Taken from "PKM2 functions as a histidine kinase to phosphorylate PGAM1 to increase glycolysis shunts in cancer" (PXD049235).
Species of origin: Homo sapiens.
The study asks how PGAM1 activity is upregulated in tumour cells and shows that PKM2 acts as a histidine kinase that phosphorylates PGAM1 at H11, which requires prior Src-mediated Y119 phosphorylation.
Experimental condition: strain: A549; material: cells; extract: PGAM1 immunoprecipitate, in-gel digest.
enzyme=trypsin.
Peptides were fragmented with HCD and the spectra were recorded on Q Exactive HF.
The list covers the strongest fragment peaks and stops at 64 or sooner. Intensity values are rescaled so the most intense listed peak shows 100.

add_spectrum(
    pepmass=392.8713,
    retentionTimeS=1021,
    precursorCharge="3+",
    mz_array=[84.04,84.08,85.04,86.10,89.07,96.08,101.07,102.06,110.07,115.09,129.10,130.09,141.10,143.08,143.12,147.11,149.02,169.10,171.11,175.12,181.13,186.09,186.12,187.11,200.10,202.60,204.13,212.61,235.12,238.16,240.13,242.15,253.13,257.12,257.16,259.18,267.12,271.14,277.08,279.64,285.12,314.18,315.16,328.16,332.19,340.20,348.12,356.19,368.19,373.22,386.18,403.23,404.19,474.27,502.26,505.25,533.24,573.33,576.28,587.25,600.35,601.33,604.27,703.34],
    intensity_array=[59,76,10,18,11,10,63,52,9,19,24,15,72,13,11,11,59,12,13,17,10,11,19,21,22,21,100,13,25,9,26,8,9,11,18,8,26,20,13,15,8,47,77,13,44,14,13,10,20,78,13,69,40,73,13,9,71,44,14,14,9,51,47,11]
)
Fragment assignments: 147.11 y_1 +K, 204.13 y_2 +G, 332.19 y_3 +Q, 403.23 y_4 +A, 474.27 y_5 +A, 573.33 y_6 +V, 186.12 b_1 +[+57.0215]-K, 257.16 b_2 +A, 404.19 b_3 +M[+15.9949], 202.60 b_3++, 533.24 b_4 +E, 267.12 b_4++, 604.27 b_5 +A, 703.34 b_6 +V, 129.10 y_1-H2O, 130.09 y_1-NH3, 187.11 y_2-NH3, 314.18 y_3-H2O, 315.16 y_3-NH3, 240.13 b_2-NH3, 340.20 b_3-CH4SO, 386.18 b_3-H2O, 587.25 b_5-NH3, 576.28 a_5, 115.09 internal-AA-CO, 143.08 internal-AA, 143.12 internal-AV-CO, 171.11 internal-AV, 186.09 internal-QG, 200.10 internal-AQ, 242.15 internal-AVA, 257.12 internal-AQG, 271.14 internal-AAQ, 277.08 internal-M[+15.9949]E, 328.16 internal-AAQG, 348.12 internal-AM[+15.9949]E, 84.04 imm. E-H2O, 84.08 imm. K-NH3, 101.07 imm. Q, 102.06 imm. E
Possible peptides:
1. [+57.0215]-KAM[+15.9949]EAVAAQGK, probability 0.70
2. K[+57.0215]AM[+15.9949]EAVAAQGK, probability 0.20
The doubt is over which residue is modified.
Measured neutral mass: 1175.592 Da